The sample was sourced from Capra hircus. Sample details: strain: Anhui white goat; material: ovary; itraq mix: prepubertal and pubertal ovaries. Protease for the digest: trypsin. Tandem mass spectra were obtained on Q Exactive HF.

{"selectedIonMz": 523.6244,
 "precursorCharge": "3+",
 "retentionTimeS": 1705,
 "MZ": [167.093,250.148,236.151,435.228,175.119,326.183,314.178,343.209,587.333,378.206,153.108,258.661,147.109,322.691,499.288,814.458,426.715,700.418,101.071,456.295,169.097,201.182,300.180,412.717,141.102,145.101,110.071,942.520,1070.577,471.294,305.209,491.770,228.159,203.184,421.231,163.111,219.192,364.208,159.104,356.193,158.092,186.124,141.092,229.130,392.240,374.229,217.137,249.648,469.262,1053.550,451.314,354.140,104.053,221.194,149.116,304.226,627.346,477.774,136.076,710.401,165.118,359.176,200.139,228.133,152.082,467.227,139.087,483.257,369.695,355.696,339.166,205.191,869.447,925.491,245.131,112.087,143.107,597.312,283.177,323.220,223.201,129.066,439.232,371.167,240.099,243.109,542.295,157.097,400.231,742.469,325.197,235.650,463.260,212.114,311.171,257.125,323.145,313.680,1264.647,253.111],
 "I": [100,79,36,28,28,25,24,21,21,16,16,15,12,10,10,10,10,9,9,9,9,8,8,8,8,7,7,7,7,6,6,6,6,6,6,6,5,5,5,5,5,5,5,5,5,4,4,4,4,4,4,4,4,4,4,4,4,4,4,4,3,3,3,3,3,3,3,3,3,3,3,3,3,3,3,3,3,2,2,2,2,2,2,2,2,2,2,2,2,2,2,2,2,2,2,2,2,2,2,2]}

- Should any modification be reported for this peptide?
  Yes. To be listed: an iTRAQ 8-plex tag on the N-terminus and carbamidomethylation on H1.

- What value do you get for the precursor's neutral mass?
  1567.851 Da, calculated as (m/z − 1.00728) × 3.

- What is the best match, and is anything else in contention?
  * (itraq8)-H(cam)QQNIMIPAR - probable

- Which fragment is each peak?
  101.071: imm. Q
104.053: imm. M
110.071: imm. H
112.087: imm. R-NH3
141.102: internal PA-CO
158.092: y1-NH3
169.097: internal PA
175.119: y1
200.139: internal NI-CO
217.137: internal IM-CO
228.133: internal NI
229.130: y2-NH3
243.109: internal QN
245.131: internal IM
250.148: b1^2+
257.125: internal QQ
305.209: cleaved tag
314.178: b2^2+
325.197: y3-H2O
326.183: y3-NH3
343.209: y3
356.193: internal QNI
359.176: internal NIM
369.695: b3-NH3^2+
371.167: internal QQN
378.206: b3^2+
426.715: b4-NH3^2+
435.228: b4^2+
456.295: y4
471.294: a1
483.257: b5-NH3^2+
491.770: b5^2+
499.288: b1
587.333: y5
627.346: b2
700.418: y6
814.458: y7
869.447: b4
925.491: y8-NH3
942.520: y8
1053.550: y9-NH3
1070.577: y9

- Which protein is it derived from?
  Complement C3 (C3, A0A452DX18), residues 883 to 892.

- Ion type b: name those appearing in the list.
  b1, b2, b3, b4 and b5.